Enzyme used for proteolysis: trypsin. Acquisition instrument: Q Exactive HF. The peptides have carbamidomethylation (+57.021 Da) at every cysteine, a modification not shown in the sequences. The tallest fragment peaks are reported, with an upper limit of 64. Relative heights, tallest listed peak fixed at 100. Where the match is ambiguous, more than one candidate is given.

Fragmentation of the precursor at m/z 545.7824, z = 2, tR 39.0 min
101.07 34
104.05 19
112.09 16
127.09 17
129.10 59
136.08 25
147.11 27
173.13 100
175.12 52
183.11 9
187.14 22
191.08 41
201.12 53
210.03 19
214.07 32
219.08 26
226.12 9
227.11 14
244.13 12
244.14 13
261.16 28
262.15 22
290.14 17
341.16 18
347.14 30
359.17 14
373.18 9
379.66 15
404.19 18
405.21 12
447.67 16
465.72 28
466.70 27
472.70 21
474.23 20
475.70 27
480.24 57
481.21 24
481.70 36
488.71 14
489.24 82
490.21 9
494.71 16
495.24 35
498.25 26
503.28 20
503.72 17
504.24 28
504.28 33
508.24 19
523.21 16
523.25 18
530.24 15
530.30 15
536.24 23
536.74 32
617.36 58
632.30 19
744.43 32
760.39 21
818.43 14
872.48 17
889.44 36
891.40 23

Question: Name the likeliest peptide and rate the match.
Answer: M[+15.9949]AQLQLENK
Estimated confidence: 0.99
Other possibilities: none close

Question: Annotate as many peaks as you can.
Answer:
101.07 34 Q immonium
104.05 19 M immonium
112.09 16 n/a
127.09 17 n/a
129.10 59 y1-H2O+
136.08 25 n/a
147.11 27 y1+
173.13 100 n/a
175.12 52 n/a
183.11 9 n/a
187.14 22 n/a
191.08 41 a2+
201.12 53 n/a
210.03 19 n/a
214.07 32 n/a
219.08 26 b2+
226.12 9 n/a
227.11 14 n/a
244.13 12 y2-NH3+
244.14 13 n/a
261.16 28 y2+
262.15 22 n/a
290.14 17 n/a
341.16 18 n/a
347.14 30 b3+
359.17 14 n/a
373.18 9 n/a
379.66 15 n/a
404.19 18 n/a
405.21 12 n/a
447.67 16 n/a
465.72 28 n/a
466.70 27 n/a
472.70 21 n/a
474.23 20 n/a
475.70 27 n/a
480.24 57 n/a
481.21 24 n/a
481.70 36 n/a
488.71 14 n/a
489.24 82 n/a
490.21 9 n/a
494.71 16 n/a
495.24 35 n/a
498.25 26 n/a
503.28 20 y4+
503.72 17 n/a
504.24 28 n/a
504.28 33 n/a
508.24 19 n/a
523.21 16 n/a
523.25 18 n/a
530.24 15 n/a
530.30 15 n/a
536.24 23 n/a
536.74 32 n/a
617.36 58 n/a
632.30 19 n/a
744.43 32 y6+
760.39 21 n/a
818.43 14 n/a
872.48 17 y7+
889.44 36 n/a
891.40 23 n/a

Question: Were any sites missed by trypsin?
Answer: None.

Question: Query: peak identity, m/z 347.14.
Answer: At m/z 347.14: b3+, corresponding to the first 3 residues (MAQ), charge 1+.